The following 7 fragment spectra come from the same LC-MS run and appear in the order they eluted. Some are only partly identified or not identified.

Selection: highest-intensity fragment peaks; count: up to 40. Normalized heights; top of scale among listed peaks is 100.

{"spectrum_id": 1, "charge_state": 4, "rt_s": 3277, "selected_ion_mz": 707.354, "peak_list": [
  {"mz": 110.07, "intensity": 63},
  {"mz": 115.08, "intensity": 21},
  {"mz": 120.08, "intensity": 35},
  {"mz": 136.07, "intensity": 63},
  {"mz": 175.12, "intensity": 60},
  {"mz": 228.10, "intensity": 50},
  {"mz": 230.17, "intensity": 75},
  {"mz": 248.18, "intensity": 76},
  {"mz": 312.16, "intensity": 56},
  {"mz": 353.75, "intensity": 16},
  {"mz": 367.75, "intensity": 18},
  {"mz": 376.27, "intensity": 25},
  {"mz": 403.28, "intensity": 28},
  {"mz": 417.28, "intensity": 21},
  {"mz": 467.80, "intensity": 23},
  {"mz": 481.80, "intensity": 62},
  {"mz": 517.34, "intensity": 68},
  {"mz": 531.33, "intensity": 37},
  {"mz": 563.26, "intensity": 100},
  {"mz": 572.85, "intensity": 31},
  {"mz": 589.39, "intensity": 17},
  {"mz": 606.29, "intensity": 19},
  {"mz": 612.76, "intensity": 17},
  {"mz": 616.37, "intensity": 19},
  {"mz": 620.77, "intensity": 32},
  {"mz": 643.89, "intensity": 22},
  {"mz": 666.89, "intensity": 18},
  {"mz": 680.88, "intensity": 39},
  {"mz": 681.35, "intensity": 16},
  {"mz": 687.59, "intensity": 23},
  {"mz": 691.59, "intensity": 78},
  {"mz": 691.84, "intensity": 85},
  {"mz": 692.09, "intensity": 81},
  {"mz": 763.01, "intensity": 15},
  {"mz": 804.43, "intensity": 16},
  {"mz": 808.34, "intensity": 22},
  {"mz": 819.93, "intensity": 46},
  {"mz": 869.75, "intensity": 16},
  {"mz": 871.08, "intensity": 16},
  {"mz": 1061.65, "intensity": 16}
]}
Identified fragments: y9++ = 563.26 | cleaved tag = 230.17 | imm. Y = 136.07 | b4++ = 481.80 | y1 = 175.12 | y4++ = 312.16 | b5++ = 531.33 | imm. F = 120.08 | y6-NH3 = 808.34 | b3++ = 417.28 | y4-NH3 = 606.29 | b2++ = 367.75 | b5 = 1061.65
Possible identities:
* [TMT6plex]-K[TMT6plex]FVEVM[Oxidation]SEYNATQSDYRER (prob. 0.90)
Calculated mass: 2825.4060 Da; Matched intensity: 38%

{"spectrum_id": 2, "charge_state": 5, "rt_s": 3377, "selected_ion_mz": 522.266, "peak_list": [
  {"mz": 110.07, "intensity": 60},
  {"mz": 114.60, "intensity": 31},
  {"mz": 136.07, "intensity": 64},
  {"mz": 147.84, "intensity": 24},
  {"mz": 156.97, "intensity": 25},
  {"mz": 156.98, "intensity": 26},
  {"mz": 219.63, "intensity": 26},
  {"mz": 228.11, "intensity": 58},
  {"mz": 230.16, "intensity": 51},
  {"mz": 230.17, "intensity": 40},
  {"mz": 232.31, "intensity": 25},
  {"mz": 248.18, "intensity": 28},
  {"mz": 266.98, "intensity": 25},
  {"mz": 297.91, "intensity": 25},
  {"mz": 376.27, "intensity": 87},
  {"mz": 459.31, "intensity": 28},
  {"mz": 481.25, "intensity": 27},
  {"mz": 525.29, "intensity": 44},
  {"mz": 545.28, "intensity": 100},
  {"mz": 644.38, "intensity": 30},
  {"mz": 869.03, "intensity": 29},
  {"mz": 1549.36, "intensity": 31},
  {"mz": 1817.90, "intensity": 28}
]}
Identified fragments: b8++ = 545.28 | y1 = 376.27 | imm. Y = 136.07 | imm. H = 110.07 | b3 = 525.29 | b7++ = 481.25
Possible identities:
* [TMT6plex]-ASHHGLEQYLSRFEEAM[Oxidation]K[TMT6plex] (prob. 0.60)

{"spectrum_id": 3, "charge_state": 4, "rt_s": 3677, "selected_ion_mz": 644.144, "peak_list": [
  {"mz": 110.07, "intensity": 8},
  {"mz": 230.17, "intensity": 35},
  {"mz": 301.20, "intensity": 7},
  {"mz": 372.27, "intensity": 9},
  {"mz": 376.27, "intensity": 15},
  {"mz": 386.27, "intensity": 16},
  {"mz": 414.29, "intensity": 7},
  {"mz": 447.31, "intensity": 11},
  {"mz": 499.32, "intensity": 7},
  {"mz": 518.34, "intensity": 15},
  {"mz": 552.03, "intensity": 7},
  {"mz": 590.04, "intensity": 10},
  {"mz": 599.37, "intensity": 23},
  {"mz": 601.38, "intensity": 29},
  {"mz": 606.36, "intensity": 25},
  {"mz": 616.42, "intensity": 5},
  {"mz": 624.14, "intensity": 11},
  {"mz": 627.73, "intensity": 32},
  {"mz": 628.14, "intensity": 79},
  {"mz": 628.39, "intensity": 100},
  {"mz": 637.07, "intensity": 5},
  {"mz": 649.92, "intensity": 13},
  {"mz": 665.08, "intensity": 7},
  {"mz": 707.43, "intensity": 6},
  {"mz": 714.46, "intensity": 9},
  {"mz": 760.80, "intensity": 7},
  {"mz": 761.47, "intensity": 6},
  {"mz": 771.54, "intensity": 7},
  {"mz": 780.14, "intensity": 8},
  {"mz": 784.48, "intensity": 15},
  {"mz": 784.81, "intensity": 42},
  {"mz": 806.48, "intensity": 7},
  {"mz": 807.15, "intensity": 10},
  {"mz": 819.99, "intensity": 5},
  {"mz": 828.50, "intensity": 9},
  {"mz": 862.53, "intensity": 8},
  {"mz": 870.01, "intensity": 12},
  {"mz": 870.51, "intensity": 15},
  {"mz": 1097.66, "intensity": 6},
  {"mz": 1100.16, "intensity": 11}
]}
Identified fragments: parent-CH4SO++++ isotope = 628.39 | parent-CH4SO++++ = 628.14 | cleaved tag = 230.17 | y4-CH4SO = 601.38 | b7++ = 606.36 | b10+++ = 599.37 | b3++ = 386.27 | y3 = 518.34 | y1 = 376.27 | y2 = 447.31 | y6-CH4SO = 828.50 | y5-CH4SO = 714.46 | b5++ = 499.32 | b2 = 414.29 | b1 = 301.20 | b3 = 771.54 | b11+++ = 637.07
Possible identities:
* [TMT6plex]-ALK[TMT6plex]PEVDK[TMT6plex]LNIM[Oxidation]AAK[TMT6plex] (prob. 0.99)
Calculated mass: 2572.5798 Da; Matched intensity: 61%

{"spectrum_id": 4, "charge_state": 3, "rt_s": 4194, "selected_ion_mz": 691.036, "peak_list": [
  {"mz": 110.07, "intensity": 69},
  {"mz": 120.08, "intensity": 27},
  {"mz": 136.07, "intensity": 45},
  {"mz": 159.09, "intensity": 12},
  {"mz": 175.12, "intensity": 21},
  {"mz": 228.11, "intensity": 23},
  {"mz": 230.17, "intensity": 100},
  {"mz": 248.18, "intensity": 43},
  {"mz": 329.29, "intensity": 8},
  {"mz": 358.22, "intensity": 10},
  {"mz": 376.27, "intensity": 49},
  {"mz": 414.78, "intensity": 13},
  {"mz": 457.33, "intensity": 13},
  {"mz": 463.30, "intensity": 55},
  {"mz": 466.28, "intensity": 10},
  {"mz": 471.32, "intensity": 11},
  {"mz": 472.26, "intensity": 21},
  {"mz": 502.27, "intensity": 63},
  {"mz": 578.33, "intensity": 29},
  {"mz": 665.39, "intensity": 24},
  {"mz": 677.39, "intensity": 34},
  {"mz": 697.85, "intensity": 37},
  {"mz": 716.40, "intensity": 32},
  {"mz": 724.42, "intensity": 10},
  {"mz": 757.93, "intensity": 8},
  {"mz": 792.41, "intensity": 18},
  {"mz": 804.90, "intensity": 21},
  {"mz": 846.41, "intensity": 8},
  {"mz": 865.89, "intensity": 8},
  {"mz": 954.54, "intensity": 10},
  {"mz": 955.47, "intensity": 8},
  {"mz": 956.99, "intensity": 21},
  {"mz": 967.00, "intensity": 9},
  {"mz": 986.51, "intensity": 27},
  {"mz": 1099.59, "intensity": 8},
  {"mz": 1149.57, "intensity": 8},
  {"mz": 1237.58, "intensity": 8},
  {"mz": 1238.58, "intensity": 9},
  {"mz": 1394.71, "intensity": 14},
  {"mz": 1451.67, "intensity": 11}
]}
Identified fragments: cleaved tag = 230.17 | b6++ = 502.27 | y2 = 463.30 | y1 = 376.27 | imm. Y = 136.07 | b9++ = 697.85 | y4 = 677.39 | y3 = 578.33 | imm. F = 120.08 | b6-NH3 = 986.51 | b2 = 472.26 | b11++ = 804.90 | y5 = 792.41 | b9 = 1394.71 | b1 = 358.22 | b4-NH3 = 724.42 | y6 = 955.47 | b7-NH3 = 1099.59
Possible identities:
* [TMT6plex]-QNLRFDLYDVDSK[TMT6plex] (prob. 0.99)
Calculated mass: 2070.1151 Da; Matched intensity: 60%

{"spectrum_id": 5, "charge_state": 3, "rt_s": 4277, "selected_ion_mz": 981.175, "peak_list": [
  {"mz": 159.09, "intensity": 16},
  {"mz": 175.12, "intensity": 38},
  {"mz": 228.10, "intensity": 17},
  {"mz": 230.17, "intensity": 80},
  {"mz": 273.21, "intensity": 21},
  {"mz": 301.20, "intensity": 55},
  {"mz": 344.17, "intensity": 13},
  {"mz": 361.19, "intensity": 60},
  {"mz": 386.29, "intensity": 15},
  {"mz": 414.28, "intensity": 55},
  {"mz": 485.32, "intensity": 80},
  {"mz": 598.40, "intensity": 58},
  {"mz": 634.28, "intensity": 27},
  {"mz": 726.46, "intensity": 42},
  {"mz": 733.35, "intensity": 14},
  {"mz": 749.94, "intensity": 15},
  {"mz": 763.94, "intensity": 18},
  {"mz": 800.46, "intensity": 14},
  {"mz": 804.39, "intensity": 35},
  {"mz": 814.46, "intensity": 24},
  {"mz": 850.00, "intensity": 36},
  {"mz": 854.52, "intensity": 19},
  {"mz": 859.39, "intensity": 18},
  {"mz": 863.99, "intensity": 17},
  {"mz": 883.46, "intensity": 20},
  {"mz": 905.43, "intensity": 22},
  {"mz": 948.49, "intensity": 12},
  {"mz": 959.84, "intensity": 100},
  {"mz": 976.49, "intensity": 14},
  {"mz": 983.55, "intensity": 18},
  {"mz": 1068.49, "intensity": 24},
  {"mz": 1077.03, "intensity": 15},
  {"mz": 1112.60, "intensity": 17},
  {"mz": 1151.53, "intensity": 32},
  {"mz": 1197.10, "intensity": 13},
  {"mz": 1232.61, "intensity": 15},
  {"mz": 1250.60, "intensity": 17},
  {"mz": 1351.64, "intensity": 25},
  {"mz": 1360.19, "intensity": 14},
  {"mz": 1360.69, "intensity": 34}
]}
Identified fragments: parent-CH4SO+++ = 959.84 | cleaved tag = 230.17 | b3 = 485.32 | y2 = 361.19 | b4 = 598.40 | b1 = 301.20 | b2 = 414.28 | b5 = 726.46 | y1 = 175.12 | y7 = 804.39 | y10-CH4SO = 1151.53 | y5 = 634.28 | y12-CH4SO = 1351.64 | y9 = 1068.49 | b11++ = 814.46 | y8 = 905.43 | a1 = 273.21 | b6 = 854.52 | b7 = 983.55 | b10++ = 763.94 | y11-CH4SO = 1250.60 | b12++ = 863.99 | b8 = 1112.60 | imm. W = 159.09 | a2 = 386.29 | y6 = 733.35 | y2-NH3 = 344.17
Possible identities:
* [TMT6plex]-ALALQQEEGK[TMT6plex]TVM[Oxidation]YTAVGSEWR (prob. 0.99)
Calculated mass: 2940.5421 Da; Matched intensity: 80%

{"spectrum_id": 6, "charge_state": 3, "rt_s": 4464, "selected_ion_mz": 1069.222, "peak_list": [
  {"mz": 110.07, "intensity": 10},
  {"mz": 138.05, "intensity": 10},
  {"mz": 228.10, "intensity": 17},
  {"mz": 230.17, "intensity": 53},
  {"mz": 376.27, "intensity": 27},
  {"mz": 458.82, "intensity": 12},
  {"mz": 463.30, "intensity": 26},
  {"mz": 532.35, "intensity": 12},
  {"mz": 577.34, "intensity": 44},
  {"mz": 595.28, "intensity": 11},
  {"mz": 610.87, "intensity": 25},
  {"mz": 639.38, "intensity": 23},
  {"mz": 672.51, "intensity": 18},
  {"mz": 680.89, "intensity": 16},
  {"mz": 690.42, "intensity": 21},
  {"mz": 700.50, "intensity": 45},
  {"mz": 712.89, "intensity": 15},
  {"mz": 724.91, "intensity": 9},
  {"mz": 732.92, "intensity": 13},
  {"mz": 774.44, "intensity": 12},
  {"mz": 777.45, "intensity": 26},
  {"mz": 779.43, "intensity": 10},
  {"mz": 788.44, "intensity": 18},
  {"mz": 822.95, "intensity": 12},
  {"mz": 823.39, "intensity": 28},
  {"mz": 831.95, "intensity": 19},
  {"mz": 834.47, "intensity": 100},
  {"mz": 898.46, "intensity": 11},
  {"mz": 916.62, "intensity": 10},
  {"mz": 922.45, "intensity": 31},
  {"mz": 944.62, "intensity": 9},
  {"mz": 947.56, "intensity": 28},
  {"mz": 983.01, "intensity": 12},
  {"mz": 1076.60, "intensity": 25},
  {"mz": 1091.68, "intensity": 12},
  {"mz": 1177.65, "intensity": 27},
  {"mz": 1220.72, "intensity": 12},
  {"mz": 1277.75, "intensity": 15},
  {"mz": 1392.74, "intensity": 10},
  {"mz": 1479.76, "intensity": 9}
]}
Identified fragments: y6 = 834.47 | cleaved tag = 230.17 | b2 = 700.50 | y3 = 577.34 | y7 = 947.56 | y1 = 376.27 | y9 = 1177.65 | y5 = 777.45 | y2 = 463.30 | y8 = 1076.60 | b6++ = 610.87 | b7++ = 639.38 | y4 = 690.42 | a2 = 672.51 | b8++ = 712.89 | b7 = 1277.75 | b5 = 1091.68 | b6 = 1220.72 | b12-H2O++ = 898.46 | a4 = 916.62 | y11 = 1392.74 | b4 = 944.62 | y12 = 1479.76
Possible identities:
* [TMT6plex]-LK[TMT6plex]PFFEGM[Oxidation]SQSSSQTEIGSLNSK[TMT6plex] (prob. 0.99)
Calculated mass: 3204.6945 Da; Matched intensity: 70%

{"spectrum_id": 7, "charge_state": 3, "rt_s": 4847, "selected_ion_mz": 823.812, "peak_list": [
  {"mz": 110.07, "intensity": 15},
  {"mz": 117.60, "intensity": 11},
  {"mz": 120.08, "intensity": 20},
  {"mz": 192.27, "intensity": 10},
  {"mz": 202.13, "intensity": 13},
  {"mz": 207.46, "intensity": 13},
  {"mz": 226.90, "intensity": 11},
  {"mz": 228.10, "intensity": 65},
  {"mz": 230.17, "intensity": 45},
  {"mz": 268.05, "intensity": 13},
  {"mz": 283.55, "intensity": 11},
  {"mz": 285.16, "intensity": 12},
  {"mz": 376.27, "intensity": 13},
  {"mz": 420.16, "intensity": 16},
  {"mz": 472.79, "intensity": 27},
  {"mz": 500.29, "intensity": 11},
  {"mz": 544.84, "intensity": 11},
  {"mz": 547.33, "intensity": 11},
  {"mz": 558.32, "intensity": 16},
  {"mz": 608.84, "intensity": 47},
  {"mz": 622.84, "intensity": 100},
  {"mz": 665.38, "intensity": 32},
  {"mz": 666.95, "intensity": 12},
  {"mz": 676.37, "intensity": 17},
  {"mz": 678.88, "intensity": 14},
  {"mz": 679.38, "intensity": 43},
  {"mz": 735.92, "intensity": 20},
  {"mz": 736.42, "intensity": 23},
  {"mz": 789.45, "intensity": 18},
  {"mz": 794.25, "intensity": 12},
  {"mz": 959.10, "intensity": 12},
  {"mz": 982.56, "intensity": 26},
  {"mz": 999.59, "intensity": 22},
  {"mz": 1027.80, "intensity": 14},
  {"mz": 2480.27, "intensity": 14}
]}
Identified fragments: b7++ = 622.84 | cleaved tag = 230.17 | b8++ = 679.38 | b4++ = 472.79 | y7-NH3 = 982.56 | b9++ isotope = 736.42 | y7 = 999.59 | b9++ = 735.92 | y5 = 789.45 | y4 = 676.37 | b6++ = 558.32 | y7++ = 500.29
Possible identities:
* [TMT6plex]-ELK[TMT6plex]DNGELLPILK[TMT6plex]GEN (prob. 0.90)
Calculated mass: 2468.4459 Da; Matched intensity: 48%

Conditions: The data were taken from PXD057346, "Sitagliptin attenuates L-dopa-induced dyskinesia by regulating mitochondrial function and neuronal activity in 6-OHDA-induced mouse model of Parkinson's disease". The sample was taken from Mus musculus. Sample details: run type: fraction series; material: striatum; mixed conditions: vehicle + L-dopa and sitagliptin + L-dopa; fraction: fraction 03. The digestion used trypsin. The fragmentation method was HCD, and the measurements were made on Orbitrap Exploris 240.